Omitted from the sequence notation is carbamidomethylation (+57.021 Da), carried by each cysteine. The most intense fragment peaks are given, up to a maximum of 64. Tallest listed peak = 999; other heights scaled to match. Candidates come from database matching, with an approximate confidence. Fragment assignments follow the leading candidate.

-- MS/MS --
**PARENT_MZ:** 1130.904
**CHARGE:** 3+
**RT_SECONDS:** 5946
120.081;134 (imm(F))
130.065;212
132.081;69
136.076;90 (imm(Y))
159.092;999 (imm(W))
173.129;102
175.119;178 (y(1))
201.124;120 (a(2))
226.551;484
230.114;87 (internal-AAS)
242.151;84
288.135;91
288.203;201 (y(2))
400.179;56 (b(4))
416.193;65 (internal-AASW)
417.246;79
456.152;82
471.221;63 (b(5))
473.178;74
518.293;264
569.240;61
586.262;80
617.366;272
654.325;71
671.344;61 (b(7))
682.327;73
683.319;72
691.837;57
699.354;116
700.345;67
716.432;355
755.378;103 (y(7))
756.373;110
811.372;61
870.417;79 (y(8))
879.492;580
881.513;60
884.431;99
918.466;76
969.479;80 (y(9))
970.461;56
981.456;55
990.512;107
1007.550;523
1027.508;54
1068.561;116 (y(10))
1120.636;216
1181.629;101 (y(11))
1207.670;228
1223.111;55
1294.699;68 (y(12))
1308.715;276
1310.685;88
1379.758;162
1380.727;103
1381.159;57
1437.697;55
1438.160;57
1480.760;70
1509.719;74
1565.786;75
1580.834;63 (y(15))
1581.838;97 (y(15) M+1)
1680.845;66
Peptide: DIGNATVYLFSDAASWVTGQIIVVDGGSEHLR
Match confidence: 90%
Also possible: none
Mods: none
Formula: C151H232N40O49
Explained intensity: 31%
Order not fixed by the main ion series: D1-N4, T6-V7, Y8-V17, T18-Q20, G26-H30

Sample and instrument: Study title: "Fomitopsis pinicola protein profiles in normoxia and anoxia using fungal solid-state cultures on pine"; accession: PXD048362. The biological source of the sample is Fomitopsis pinicola. Digestion: trypsin. Run on Orbitrap Exploris 480.